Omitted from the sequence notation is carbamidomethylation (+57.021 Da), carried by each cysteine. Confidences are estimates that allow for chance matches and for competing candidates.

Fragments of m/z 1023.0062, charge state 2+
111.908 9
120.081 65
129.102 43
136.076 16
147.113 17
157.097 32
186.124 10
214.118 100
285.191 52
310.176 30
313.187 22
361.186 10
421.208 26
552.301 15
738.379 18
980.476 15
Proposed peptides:
1. VGGVFTEDFIQNWIEYK, very strong, 99%
Modifications: none | Elemental formula: C97H137N21O28 | Monoisotopic mass: 2043.9942 Da | Intensity explained: 98% | Cleavage: one end was not made by the enzyme
Assignments:
- b3, 214.118
- immonium F, 120.081
- a4, 285.191
- a2, 129.102
- b2, 157.097
- y2, 310.176
- y3-18, 421.208
- b4, 313.187
- y5, 738.379
- y1, 147.113
- immonium Y, 136.076
- y7, 980.476
- y4, 552.301
- a3, 186.124
- internal-GGVF, 361.186

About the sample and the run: The biological source of the sample is Synechococcus elongatus PCC 7942 = FACHB-805. Experimental condition: strain: PCC 7942; material: isolated thylakoid membranes; genotype: wild type; medium: BG11; treatment: growth light (40 µmol photons m-2 s-1); time: 14 days. Cleaved with trypsin. MS/MS acquired on Q Exactive.